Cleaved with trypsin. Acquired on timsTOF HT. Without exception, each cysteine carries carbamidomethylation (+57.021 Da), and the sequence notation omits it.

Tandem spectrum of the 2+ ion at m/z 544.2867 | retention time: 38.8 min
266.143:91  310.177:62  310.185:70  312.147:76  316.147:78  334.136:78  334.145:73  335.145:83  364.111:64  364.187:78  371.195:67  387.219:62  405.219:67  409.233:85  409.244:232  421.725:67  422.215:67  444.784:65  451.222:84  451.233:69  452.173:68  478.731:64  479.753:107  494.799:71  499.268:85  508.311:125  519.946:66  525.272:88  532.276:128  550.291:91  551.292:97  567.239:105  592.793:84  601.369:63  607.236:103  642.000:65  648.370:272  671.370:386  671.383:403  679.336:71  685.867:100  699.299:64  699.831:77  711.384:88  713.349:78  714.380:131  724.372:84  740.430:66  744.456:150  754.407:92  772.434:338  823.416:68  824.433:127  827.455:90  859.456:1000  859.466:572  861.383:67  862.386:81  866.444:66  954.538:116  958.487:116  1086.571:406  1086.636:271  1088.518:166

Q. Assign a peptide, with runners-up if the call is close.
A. {"DLSTYVVYK": "99%"}

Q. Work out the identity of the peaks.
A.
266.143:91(unassigned)  310.177:62(y2)  310.185:70(unassigned)  312.147:76(unassigned)  316.147:78(b3)  334.136:78(unassigned)  334.145:73(unassigned)  335.145:83(unassigned)  364.111:64(unassigned)  364.187:78(TYV internal)  371.195:67(unassigned)  387.219:62(unassigned)  405.219:67(unassigned)  409.233:85(unassigned)  409.244:232(y3)  421.725:67(y7-NH3++)  422.215:67(unassigned)  444.784:65(unassigned)  451.222:84(STYV internal)  451.233:69(unassigned)  452.173:68(unassigned)  478.731:64(unassigned)  479.753:107(unassigned)  494.799:71(unassigned)  499.268:85(unassigned)  508.311:125(y4)  519.946:66(unassigned)  525.272:88(YVVY internal)  532.276:128(unassigned)  550.291:91(unassigned)  551.292:97(unassigned)  567.239:105(unassigned)  592.793:84(unassigned)  601.369:63(unassigned)  607.236:103(unassigned)  642.000:65(unassigned)  648.370:272(unassigned)  671.370:386(unassigned)  671.383:403(y5)  679.336:71(b6)  685.867:100(unassigned)  699.299:64(unassigned)  699.831:77(unassigned)  711.384:88(unassigned)  713.349:78(unassigned)  714.380:131(unassigned)  724.372:84(unassigned)  740.430:66(unassigned)  744.456:150(unassigned)  754.407:92(y6-H2O)  772.434:338(y6)  823.416:68(unassigned)  824.433:127(unassigned)  827.455:90(unassigned)  859.456:1000(y7)  859.466:572(unassigned)  861.383:67(unassigned)  862.386:81(unassigned)  866.444:66(unassigned)  954.538:116(y8-H2O)  958.487:116(unassigned)  1086.571:406(unassigned)  1086.636:271(unassigned)  1088.518:166(unassigned)

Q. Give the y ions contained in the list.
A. y2, y3, y4, y5, y6 and y7.

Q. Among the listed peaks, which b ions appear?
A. b3 and b6.